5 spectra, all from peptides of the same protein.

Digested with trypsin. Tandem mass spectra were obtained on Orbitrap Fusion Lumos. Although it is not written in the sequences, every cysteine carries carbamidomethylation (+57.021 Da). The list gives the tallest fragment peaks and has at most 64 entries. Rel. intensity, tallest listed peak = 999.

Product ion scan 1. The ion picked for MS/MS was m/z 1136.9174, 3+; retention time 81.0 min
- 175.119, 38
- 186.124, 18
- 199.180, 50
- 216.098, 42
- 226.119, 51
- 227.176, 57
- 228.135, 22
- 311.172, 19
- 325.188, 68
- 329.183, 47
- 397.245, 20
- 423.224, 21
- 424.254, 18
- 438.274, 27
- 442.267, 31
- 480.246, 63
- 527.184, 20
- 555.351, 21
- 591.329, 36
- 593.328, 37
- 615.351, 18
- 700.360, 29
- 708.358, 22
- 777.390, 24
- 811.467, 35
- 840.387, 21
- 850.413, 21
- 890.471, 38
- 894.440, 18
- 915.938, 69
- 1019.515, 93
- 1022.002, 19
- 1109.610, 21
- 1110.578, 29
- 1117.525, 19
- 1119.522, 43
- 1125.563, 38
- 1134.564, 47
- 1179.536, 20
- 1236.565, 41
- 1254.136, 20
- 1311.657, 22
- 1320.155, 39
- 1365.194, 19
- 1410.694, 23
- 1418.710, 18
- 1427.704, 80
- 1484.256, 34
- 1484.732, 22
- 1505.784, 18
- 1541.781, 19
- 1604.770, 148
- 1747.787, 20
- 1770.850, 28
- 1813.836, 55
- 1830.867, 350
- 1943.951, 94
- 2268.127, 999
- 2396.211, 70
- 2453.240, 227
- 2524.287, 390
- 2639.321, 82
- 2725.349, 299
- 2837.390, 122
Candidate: LLTNLQSDAGKPQVIPEGQERDELGETLMAR (99%)
Ion assignments:
- 175.119, 38 = y1+
- 186.124, 18 = GK internal
- 199.180, 50 = a2+
- 216.098, 42 = TN internal
- 226.119, 51 = PQ internal
- 227.176, 57 = b2+
- 228.135, 22 = NL internal
- 311.172, 19 = LTN-H2O internal
- 325.188, 68 = PQV internal
- 329.183, 47 = LTN internal
- 397.245, 20 = ?
- 423.224, 21 = ?
- 424.254, 18 = b4-H2O+
- 438.274, 27 = PQVI internal
- 442.267, 31 = b4+
- 480.246, 63 = ?
- 527.184, 20 = ?
- 555.351, 21 = b5+
- 591.329, 36 = y5+
- 593.328, 37 = ?
- 615.351, 18 = ?
- 700.360, 29 = ?
- 708.358, 22 = ?
- 777.390, 24 = y7+
- 811.467, 35 = ?
- 840.387, 21 = ?
- 850.413, 21 = ?
- 890.471, 38 = y8+
- 894.440, 18 = ?
- 915.938, 69 = y16++
- 1019.515, 93 = y9+
- 1022.002, 19 = y18++
- 1109.610, 21 = ?
- 1110.578, 29 = ?
- 1117.525, 19 = y10-NH3+
- 1119.522, 43 = ?
- 1125.563, 38 = y20-H2O++
- 1134.564, 47 = ?
- 1179.536, 20 = ?
- 1236.565, 41 = ?
- 1254.136, 20 = y23-NH3++
- 1311.657, 22 = y24-NH3++
- 1320.155, 39 = y24++
- 1365.194, 19 = ?
- 1410.694, 23 = ?
- 1418.710, 18 = y26-H2O++
- 1427.704, 80 = y26++
- 1484.256, 34 = y27++
- 1484.732, 22 = ?
- 1505.784, 18 = ?
- 1541.781, 19 = ?
- 1604.770, 148 = y14+
- 1747.787, 20 = ?
- 1770.850, 28 = ?
- 1813.836, 55 = y16-NH3+
- 1830.867, 350 = y16+
- 1943.951, 94 = y17+
- 2268.127, 999 = y20+
- 2396.211, 70 = y21+
- 2453.240, 227 = y22+
- 2524.287, 390 = y23+
- 2639.321, 82 = y24+
- 2725.349, 299 = ?
- 2837.390, 122 = y26-NH3+

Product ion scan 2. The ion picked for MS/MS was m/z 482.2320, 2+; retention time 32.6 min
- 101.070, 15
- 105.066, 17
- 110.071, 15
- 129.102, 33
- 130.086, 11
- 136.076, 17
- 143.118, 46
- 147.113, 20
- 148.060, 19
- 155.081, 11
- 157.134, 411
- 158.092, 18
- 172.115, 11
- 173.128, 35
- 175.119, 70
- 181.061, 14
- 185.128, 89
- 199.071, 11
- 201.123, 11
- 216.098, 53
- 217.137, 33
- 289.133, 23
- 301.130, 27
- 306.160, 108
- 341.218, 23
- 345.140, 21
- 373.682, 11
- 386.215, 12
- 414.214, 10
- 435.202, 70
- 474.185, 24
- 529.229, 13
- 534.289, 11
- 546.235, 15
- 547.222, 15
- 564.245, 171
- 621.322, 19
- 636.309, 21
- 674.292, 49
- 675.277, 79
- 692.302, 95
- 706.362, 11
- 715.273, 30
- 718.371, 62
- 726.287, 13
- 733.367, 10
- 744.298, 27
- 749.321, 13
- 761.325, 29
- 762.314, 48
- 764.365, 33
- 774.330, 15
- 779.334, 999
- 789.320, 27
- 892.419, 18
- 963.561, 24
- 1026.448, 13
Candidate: AISQEEMR (99%)
Ion assignments:
- 101.070, 15 = imm(Q)
- 105.066, 17 = ?
- 110.071, 15 = ?
- 129.102, 33 = ?
- 130.086, 11 = ?
- 136.076, 17 = ?
- 143.118, 46 = ?
- 147.113, 20 = ?
- 148.060, 19 = ?
- 155.081, 11 = ?
- 157.134, 411 = a2+
- 158.092, 18 = y1-NH3+
- 172.115, 11 = ?
- 173.128, 35 = IS-CO internal
- 175.119, 70 = y1+
- 181.061, 14 = ?
- 185.128, 89 = b2+
- 199.071, 11 = ?
- 201.123, 11 = IS internal
- 216.098, 53 = SQ internal
- 217.137, 33 = ?
- 289.133, 23 = y2-NH3+
- 301.130, 27 = ?
- 306.160, 108 = y2+
- 341.218, 23 = ?
- 345.140, 21 = SQE internal
- 373.682, 11 = ?
- 386.215, 12 = ?
- 414.214, 10 = ?
- 435.202, 70 = y3+
- 474.185, 24 = SQEE internal
- 529.229, 13 = ?
- 534.289, 11 = ?
- 546.235, 15 = y4-H2O+
- 547.222, 15 = y4-NH3+
- 564.245, 171 = y4+
- 621.322, 19 = ?
- 636.309, 21 = ?
- 674.292, 49 = y5-H2O+
- 675.277, 79 = y5-NH3+
- 692.302, 95 = y5+
- 706.362, 11 = ?
- 715.273, 30 = ?
- 718.371, 62 = ?
- 726.287, 13 = ?
- 733.367, 10 = ?
- 744.298, 27 = ?
- 749.321, 13 = ?
- 761.325, 29 = y6-H2O+
- 762.314, 48 = y6-NH3+
- 764.365, 33 = ?
- 774.330, 15 = ?
- 779.334, 999 = y6+
- 789.320, 27 = ?
- 892.419, 18 = y7+
- 963.561, 24 = ?
- 1026.448, 13 = ?

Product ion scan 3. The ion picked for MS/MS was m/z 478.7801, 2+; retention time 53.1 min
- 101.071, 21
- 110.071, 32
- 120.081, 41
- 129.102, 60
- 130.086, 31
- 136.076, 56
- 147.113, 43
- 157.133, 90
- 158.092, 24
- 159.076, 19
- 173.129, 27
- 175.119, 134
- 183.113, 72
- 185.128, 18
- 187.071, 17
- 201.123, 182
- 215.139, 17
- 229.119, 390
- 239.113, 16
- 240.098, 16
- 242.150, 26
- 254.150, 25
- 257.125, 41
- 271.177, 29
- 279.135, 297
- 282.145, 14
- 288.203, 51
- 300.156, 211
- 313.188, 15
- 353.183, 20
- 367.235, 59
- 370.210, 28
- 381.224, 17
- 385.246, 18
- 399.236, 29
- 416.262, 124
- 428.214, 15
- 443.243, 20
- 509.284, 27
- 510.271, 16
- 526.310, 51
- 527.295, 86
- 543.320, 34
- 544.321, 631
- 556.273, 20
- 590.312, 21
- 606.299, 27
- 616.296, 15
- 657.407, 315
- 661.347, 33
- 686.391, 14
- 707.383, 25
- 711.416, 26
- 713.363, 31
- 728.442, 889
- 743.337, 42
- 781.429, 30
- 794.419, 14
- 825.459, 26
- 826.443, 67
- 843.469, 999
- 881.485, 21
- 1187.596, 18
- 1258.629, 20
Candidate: IDAIQQIR (99%)
Ion assignments:
- 101.071, 21 = imm(Q)
- 110.071, 32 = ?
- 120.081, 41 = ?
- 129.102, 60 = ?
- 130.086, 31 = ?
- 136.076, 56 = ?
- 147.113, 43 = ?
- 157.133, 90 = AI-CO internal
- 158.092, 24 = y1-NH3+
- 159.076, 19 = DA-CO internal
- 173.129, 27 = ?
- 175.119, 134 = y1+
- 183.113, 72 = ?
- 185.128, 18 = AI internal
- 187.071, 17 = DA internal
- 201.123, 182 = a2+
- 215.139, 17 = ?
- 229.119, 390 = b2+
- 239.113, 16 = ?
- 240.098, 16 = ?
- 242.150, 26 = IQ internal
- 254.150, 25 = ?
- 257.125, 41 = QQ internal
- 271.177, 29 = y2-NH3+
- 279.135, 297 = ?
- 282.145, 14 = b3-H2O+
- 288.203, 51 = y2+
- 300.156, 211 = b3+
- 313.188, 15 = AIQ internal
- 353.183, 20 = ?
- 367.235, 59 = ?
- 370.210, 28 = IQQ internal
- 381.224, 17 = ?
- 385.246, 18 = ?
- 399.236, 29 = y3-NH3+
- 416.262, 124 = y3+
- 428.214, 15 = DAIQ internal
- 443.243, 20 = ?
- 509.284, 27 = ?
- 510.271, 16 = ?
- 526.310, 51 = y4-H2O+
- 527.295, 86 = y4-NH3+
- 543.320, 34 = ?
- 544.321, 631 = y4+
- 556.273, 20 = ?
- 590.312, 21 = ?
- 606.299, 27 = ?
- 616.296, 15 = ?
- 657.407, 315 = y5+
- 661.347, 33 = ?
- 686.391, 14 = ?
- 707.383, 25 = ?
- 711.416, 26 = y6-NH3+
- 713.363, 31 = ?
- 728.442, 889 = y6+
- 743.337, 42 = ?
- 781.429, 30 = ?
- 794.419, 14 = ?
- 825.459, 26 = y7-H2O+
- 826.443, 67 = y7-NH3+
- 843.469, 999 = y7+
- 881.485, 21 = ?
- 1187.596, 18 = ?
- 1258.629, 20 = ?

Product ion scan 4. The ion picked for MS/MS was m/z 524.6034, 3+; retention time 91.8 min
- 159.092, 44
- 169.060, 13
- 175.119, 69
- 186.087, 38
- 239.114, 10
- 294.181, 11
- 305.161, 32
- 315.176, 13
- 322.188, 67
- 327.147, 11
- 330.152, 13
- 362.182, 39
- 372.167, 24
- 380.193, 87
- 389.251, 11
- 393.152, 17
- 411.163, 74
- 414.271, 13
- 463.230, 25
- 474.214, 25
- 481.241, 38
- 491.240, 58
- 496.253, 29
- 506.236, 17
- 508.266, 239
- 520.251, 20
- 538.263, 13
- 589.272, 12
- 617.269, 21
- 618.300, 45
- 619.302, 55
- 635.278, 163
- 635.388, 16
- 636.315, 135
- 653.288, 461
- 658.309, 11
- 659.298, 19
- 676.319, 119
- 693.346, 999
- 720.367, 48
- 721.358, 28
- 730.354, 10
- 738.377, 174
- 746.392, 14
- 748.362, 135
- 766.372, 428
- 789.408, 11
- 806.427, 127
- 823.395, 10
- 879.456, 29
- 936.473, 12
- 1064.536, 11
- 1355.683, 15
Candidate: ELHTGDIIGQWFR (99%)
Ion assignments:
- 159.092, 44 = imm(W)
- 169.060, 13 = ?
- 175.119, 69 = y1+
- 186.087, 38 = GQ internal
- 239.114, 10 = HT internal
- 294.181, 11 = ?
- 305.161, 32 = y2-NH3+
- 315.176, 13 = ?
- 322.188, 67 = y2+
- 327.147, 11 = b6++
- 330.152, 13 = ?
- 362.182, 39 = b3-H2O+
- 372.167, 24 = GQW internal
- 380.193, 87 = b3+
- 389.251, 11 = ?
- 393.152, 17 = ?
- 411.163, 74 = HTGD internal
- 414.271, 13 = ?
- 463.230, 25 = b4-H2O+
- 474.214, 25 = ?
- 481.241, 38 = b4+
- 491.240, 58 = y3-NH3+
- 496.253, 29 = ?
- 506.236, 17 = ?
- 508.266, 239 = y3+
- 520.251, 20 = b5-H2O+
- 538.263, 13 = b5+
- 589.272, 12 = ?
- 617.269, 21 = ?
- 618.300, 45 = ?
- 619.302, 55 = y4-NH3+
- 635.278, 163 = b6-H2O+
- 635.388, 16 = ?
- 636.315, 135 = ?
- 653.288, 461 = b6+
- 658.309, 11 = ?
- 659.298, 19 = ?
- 676.319, 119 = y5-NH3+
- 693.346, 999 = y5+
- 720.367, 48 = ?
- 721.358, 28 = ?
- 730.354, 10 = ?
- 738.377, 174 = a7+
- 746.392, 14 = ?
- 748.362, 135 = b7-H2O+
- 766.372, 428 = b7+
- 789.408, 11 = y6-NH3+
- 806.427, 127 = y6+
- 823.395, 10 = ?
- 879.456, 29 = b8+
- 936.473, 12 = b9+
- 1064.536, 11 = b10+
- 1355.683, 15 = ?

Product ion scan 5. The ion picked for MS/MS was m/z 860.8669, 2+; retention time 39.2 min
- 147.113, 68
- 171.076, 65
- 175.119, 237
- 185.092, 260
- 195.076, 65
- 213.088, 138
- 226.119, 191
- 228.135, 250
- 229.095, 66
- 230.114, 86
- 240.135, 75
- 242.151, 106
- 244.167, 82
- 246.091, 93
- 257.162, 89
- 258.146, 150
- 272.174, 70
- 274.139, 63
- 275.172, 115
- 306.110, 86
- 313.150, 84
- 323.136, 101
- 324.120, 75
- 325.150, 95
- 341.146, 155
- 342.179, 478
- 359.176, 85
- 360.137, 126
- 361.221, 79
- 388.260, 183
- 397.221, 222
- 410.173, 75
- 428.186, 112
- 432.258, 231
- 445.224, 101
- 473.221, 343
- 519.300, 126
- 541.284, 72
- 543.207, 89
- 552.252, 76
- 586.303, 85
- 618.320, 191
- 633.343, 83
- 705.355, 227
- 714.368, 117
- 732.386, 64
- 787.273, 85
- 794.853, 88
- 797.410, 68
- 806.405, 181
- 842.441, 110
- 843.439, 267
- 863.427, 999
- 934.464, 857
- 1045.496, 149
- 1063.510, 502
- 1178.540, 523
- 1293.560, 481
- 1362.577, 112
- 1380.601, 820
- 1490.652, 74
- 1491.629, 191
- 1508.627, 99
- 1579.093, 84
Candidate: DPQSDDEAGTSGEASVR (99%)
Ion assignments:
- 147.113, 68 = ?
- 171.076, 65 = ?
- 175.119, 237 = y1+
- 185.092, 260 = a2+
- 195.076, 65 = b2-H2O+
- 213.088, 138 = b2+
- 226.119, 191 = PQ internal
- 228.135, 250 = ?
- 229.095, 66 = ?
- 230.114, 86 = AGT internal
- 240.135, 75 = ASV-H2O internal
- 242.151, 106 = ?
- 244.167, 82 = ?
- 246.091, 93 = ?
- 257.162, 89 = y2-NH3+
- 258.146, 150 = ASV internal
- 272.174, 70 = ?
- 274.139, 63 = ?
- 275.172, 115 = ?
- 306.110, 86 = ?
- 313.150, 84 = a3+
- 323.136, 101 = b3-H2O+
- 324.120, 75 = b3-NH3+
- 325.150, 95 = ?
- 341.146, 155 = b3+
- 342.179, 478 = ?
- 359.176, 85 = ?
- 360.137, 126 = ?
- 361.221, 79 = y3+
- 388.260, 183 = ?
- 397.221, 222 = ?
- 410.173, 75 = b4-H2O+
- 428.186, 112 = ?
- 432.258, 231 = y4+
- 445.224, 101 = ?
- 473.221, 343 = ?
- 519.300, 126 = ?
- 541.284, 72 = ?
- 543.207, 89 = b5+
- 552.252, 76 = ?
- 586.303, 85 = ?
- 618.320, 191 = y6+
- 633.343, 83 = ?
- 705.355, 227 = y7+
- 714.368, 117 = ?
- 732.386, 64 = ?
- 787.273, 85 = b7+
- 794.853, 88 = ?
- 797.410, 68 = ?
- 806.405, 181 = y8+
- 842.441, 110 = ?
- 843.439, 267 = ?
- 863.427, 999 = y9+
- 934.464, 857 = y10+
- 1045.496, 149 = y11-H2O+
- 1063.510, 502 = y11+
- 1178.540, 523 = y12+
- 1293.560, 481 = y13+
- 1362.577, 112 = y14-H2O+
- 1380.601, 820 = y14+
- 1490.652, 74 = y15-H2O+
- 1491.629, 191 = y15-NH3+
- 1508.627, 99 = ?
- 1579.093, 84 = ?

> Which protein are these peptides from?
Uncharacterized protein (g.24524, A0A1B6FXI1, Cuerna arida).

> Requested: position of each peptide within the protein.
DPQSDDEAGTSGEASVR (7-23), ELHTGDIIGQWFR (560-572), AISQEEMR (631-638), LLTNLQSDAGKPQVIPEGQERDELGETLMAR (641-671), IDAIQQIR (693-700).

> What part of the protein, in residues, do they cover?
Together they cover 77 out of 710 residues (11%).